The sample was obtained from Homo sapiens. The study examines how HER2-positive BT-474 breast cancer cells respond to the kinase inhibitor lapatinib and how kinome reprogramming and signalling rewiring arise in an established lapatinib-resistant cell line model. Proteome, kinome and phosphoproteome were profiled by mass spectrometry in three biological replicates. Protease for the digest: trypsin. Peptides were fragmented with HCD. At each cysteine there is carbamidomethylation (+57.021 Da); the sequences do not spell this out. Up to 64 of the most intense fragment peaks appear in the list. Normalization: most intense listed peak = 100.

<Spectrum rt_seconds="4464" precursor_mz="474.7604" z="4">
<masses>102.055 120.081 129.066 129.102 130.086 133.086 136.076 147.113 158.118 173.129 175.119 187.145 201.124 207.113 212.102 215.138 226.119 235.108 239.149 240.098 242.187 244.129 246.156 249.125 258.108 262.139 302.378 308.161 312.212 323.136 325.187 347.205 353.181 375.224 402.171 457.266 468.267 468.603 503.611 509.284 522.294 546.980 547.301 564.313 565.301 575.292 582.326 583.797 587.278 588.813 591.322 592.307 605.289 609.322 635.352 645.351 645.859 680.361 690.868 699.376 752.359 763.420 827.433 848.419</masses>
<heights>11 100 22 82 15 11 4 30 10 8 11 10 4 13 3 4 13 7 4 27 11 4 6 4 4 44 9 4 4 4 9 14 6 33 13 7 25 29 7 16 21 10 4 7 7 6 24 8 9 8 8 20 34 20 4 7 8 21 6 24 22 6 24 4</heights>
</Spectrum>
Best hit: EQIKTLNNKFASFIDK
How sure: confident, 99%
Mods: none | Mass error: -1.5 ppm | Matched intensity: 65% | Precursor neutral mass: 1895.012 Da | Stretches of unproven order: E1-Q2, T5-L6, N7-K9
Ion assignments:
y1	147.113
y2	262.139
y3	375.224
y4	522.294
y5	609.322
y6	680.361
y7	827.433
y10²⁺	592.307
y12²⁺	699.376
y13²⁺	763.420
y13³⁺	509.284
y14³⁺	546.980
b2	258.108
y1-H2O	129.102
y1-NH3	130.086
y2-H2O	244.129
y10-NH3²⁺	583.797
y12-NH3²⁺	690.868
b2-H2O	240.098
b3-H2O	353.181
b5-H2O	582.326
b11-H2O²⁺	635.352
a1	102.055
TL-CO internal	187.145
SF-CO internal	207.113
TL internal	215.138
SF internal	235.108
IK internal	242.187
KFA internal	347.205
imm. F	120.081